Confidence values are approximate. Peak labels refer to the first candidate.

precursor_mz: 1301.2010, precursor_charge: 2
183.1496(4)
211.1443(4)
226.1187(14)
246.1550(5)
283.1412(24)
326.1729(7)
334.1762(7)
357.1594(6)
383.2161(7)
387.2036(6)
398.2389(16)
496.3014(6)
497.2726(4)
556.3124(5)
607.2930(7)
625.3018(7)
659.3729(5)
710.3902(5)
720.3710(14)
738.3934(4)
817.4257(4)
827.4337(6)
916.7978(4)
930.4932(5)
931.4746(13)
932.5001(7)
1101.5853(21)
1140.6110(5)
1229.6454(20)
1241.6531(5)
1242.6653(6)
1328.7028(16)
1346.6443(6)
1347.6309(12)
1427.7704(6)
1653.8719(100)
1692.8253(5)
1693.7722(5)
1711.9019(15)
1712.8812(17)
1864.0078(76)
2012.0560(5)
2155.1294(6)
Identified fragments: y2 +AR at 246.1550, y3 +H at 383.2161, y4 +I at 496.3014, y5 +Y at 659.3729, y7 +SA at 817.4257, y8 +N at 931.4746, y10 +GI at 1101.5853, y11 +Q at 1229.6454, y12 +V at 1328.7028, y13 +V at 1427.7704, y15 +PE at 1653.8719, y15++ at 827.4337, y17 +PI at 1864.0078, y17++ at 932.5001, y20 +GSF at 2155.1294, b3 +IGY at 334.1762, b7 at 738.3934, b7-H2O at 720.3710, b9-H2O at 930.4932, a7 at 710.3902, internal-PI-CO at 183.1496, internal-PI at 211.1443, internal-PEV at 326.1729, internal-VQGI at 398.2389
Call: IGYIGSFPIPEVVQGINSAYIHAR 99%
Modifications: none | Formula: C121H185N31O33 | Theoretical neutral mass: 2600.3751 Da | Cleavages seen: 14 of 23 | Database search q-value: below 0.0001 | Source protein: Nucleoside-binding protein (Pden_1766, A1B2W9) | Residues: 153-176

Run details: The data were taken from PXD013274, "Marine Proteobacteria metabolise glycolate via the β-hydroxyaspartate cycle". The origin of the sample is Paracoccus denitrificans PD1222. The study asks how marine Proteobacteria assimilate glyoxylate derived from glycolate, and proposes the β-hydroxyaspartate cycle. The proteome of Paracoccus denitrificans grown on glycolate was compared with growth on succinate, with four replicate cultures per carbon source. Experimental condition: strain: PD1222; material: cells; time: mid-exponential phase; extract: SDS lysate, tryptic peptides (SP3). The digesting enzyme was trypsin. Spectrometer: Q Exactive.